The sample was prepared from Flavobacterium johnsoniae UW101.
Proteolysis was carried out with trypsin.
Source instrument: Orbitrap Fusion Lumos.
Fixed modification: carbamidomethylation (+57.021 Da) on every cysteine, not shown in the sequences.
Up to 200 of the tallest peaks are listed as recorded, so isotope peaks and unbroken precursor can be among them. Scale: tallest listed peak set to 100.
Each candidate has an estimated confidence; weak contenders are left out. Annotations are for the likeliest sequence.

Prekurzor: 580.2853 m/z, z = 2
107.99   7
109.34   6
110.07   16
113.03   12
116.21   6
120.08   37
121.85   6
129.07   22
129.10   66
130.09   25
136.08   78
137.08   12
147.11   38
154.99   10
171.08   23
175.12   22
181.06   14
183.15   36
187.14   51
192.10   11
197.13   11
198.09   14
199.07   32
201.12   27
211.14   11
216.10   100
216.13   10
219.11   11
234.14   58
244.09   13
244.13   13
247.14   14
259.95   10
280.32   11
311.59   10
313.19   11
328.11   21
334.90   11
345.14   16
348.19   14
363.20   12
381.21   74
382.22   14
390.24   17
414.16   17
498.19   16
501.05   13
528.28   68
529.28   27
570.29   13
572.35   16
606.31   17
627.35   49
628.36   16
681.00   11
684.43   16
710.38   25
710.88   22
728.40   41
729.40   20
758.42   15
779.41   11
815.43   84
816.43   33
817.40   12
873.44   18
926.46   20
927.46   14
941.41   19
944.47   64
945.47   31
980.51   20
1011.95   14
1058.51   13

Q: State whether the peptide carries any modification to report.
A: The answer is no.

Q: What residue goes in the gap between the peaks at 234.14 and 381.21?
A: The match is phenylalanine (F): gap 147.07, residue mass 147.07.

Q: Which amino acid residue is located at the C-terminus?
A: That is lysine (K).

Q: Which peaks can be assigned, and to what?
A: y1 = 147.11; y2 = 234.14; y3 = 381.21; y4 = 528.28; y5 = 627.35; y6 = 728.40; y7 = 815.43; y8 = 944.47; y9 = 1058.51; b2 = 216.10; b3 = 345.14; y1-H2O = 129.10; y1-NH3 = 130.09; y2-H2O = 216.13; y3-H2O = 363.20; y8-H2O = 926.46; b2-H2O = 198.09; b2-NH3 = 199.07; b3-NH3 = 328.11; b4-H2O = 414.16; TV internal = 201.12; NE internal = 244.09; VF internal = 247.14; TVF internal = 348.19; imm F = 120.08; y3 13C = 382.22; y4 13C = 529.28; y5 13C = 628.36; y6 13C = 729.40; y7 13C = 816.43; y8-H2O 13C = 927.46; y8 13C = 945.47

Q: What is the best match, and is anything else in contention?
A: TNESTVFFSK
Confidence: very high

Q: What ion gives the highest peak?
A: That's b2 at m/z 216.10, in other words the first 2 residues (TN), charge 1+.

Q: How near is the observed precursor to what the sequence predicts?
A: The calculated m/z is 580.2851, so the error is +0.3 ppm.